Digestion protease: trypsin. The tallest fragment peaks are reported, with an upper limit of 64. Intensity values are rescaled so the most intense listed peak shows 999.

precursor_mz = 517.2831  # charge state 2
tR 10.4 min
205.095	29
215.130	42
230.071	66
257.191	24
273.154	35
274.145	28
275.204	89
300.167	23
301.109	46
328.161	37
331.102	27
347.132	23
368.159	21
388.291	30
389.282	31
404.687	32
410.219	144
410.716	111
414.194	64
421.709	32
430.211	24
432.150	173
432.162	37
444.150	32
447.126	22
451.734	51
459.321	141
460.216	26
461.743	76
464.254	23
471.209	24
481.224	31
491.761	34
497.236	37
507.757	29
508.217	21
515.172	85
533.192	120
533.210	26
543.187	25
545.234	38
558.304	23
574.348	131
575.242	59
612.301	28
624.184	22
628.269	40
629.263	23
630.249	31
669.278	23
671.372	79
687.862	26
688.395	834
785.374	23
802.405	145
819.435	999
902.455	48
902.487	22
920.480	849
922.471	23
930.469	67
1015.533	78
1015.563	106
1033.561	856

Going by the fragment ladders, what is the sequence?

Precursor m/z = 517.2831, charge = 2+, neutral mass = 1032.552 Da.

y ions, from the C-terminus, starting at water plus a proton (19.018):
y2 275.204: +256.186 = tentatively K + K
y3 388.291: +113.087 = L/I
y4 459.321: +71.030 = A
y5 574.348: +115.027 = D
y6 688.395: +114.047 = N
y7 819.435: +131.040 = M
y8 920.480: +101.045 = T
MH+ exceeds the last y ion by 113.08, corresponding to L/I

b series read N-terminus first; origin at a proton (1.007):
b ion 460.216: +459.209 = an unresolved gap
b ion 575.242: +115.026 = D

Putting the steps together: LTMNDAL[256.186 Da]. This is not a full sequence. Any L could be I.

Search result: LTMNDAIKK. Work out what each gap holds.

- KK: calculated 256.190, observed 256.186
Its calculated mass is 1032.564 Da, and the precursor gives 1032.552.

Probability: 0.99
Peak annotations: y2 = 275.204 | int(NDA) = 301.109 | b3-H2O = 328.161 | int(TMN) = 347.132 | y3 = 388.291 | y7^2+ = 410.219 | int(NDAI) = 414.194 | int(MNDA) = 432.150 | y8-H2O^2+ = 451.734 | y4 = 459.321 | b4 = 460.216 | y5 = 574.348 | b5 = 575.242 | b6-H2O = 628.269 | b6-NH3 = 629.263 | y6-NH3 = 671.372 | y6 = 688.395 | y7-NH3 = 802.405 | y7 = 819.435 | y8-H2O = 902.455 | y8 = 920.480 | precursor = 1033.561